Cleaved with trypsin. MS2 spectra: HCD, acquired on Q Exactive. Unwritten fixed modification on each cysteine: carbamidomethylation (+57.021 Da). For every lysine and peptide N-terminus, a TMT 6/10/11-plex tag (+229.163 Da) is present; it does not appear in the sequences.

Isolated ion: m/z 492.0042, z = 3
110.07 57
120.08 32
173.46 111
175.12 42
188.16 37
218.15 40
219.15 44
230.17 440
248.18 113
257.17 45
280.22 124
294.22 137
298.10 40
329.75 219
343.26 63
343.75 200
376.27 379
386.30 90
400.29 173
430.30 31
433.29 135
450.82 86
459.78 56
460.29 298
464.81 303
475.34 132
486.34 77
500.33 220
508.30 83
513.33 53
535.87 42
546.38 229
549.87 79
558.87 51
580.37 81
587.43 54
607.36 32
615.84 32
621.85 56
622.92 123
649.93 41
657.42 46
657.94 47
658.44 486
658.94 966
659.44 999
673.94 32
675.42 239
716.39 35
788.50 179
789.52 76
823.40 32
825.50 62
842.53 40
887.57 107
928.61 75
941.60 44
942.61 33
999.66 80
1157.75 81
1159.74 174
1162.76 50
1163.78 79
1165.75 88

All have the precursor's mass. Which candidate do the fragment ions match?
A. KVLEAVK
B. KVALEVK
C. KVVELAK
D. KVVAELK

A, i.e. KVLEAVK.

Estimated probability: 95%
Peak assignments:
- 230.17: intact tag
- 294.22: b1^2+
- 343.75: b2^2+
- 376.27: y1
- 400.29: b3^2+
- 464.81: b4^2+
- 475.34: y2
- 500.33: b5^2+
- 546.38: y3
- 549.87: b6^2+
- 587.43: b1
- 657.42: y4-H2O
- 675.42: y4
- 788.50: y5
- 887.57: y6
- 928.61: b4
- 999.66: b5